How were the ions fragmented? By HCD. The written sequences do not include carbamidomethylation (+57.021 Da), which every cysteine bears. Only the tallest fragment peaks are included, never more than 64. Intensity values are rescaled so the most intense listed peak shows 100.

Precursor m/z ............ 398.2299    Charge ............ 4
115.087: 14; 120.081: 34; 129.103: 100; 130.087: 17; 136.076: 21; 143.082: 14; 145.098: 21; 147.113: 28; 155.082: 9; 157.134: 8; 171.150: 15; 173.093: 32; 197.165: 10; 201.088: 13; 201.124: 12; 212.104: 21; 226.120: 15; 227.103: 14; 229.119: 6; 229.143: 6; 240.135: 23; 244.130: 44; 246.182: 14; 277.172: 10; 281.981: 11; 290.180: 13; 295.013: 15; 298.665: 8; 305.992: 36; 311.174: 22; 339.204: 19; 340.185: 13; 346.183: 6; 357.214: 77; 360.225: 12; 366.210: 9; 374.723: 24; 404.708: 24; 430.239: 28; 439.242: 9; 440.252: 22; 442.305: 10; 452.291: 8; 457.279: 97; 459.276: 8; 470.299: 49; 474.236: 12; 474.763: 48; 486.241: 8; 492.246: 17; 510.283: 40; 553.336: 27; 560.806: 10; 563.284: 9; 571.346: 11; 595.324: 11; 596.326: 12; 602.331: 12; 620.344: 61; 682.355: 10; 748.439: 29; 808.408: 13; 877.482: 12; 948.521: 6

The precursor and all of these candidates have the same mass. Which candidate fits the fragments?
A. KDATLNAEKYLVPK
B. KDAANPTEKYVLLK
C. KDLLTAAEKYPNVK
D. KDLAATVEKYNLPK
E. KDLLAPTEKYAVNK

The answer is C, KDLLTAAEKYPNVK. Ion types: b and y; matched: 2 for A, 2 for B, 18 for C, 3 for D and 6 for E.

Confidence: 99%
Assigned peaks: 115.087 int AA-28 | 129.103 y1-18 | 130.087 y1-17 | 136.076 imm Y | 143.082 int AA | 145.098 int TA-28 | 147.113 y1 | 155.082 int TA-18 | 173.093 int TA | 201.088 int AE | 201.124 int DL-28 | 212.104 int PN | 226.120 b2-18 | 227.103 b2-17 | 229.119 int DL | 229.143 y4^2 | 244.130 b2 | 246.182 y2 | 277.172 b5-18^2 | 311.174 int PNV | 339.204 b3-18 | 340.185 b3-17 | 357.214 b3 | 360.225 y3 | 366.210 y6-17^2 | 374.723 y6^2 | 430.239 y7-18^2 | 439.242 y7^2 | 440.252 y4-17 | 442.305 a4 | 452.291 b4-18 | 457.279 y4 | 470.299 b4 | 474.236 int YPNV | 474.763 y8^2 | 492.246 int AEKY | 510.283 y9^2 | 553.336 b5-18 | 560.806 y10^2 | 571.346 b5 | 620.344 y5 | 748.439 y6 | 877.482 y7 | 948.521 y8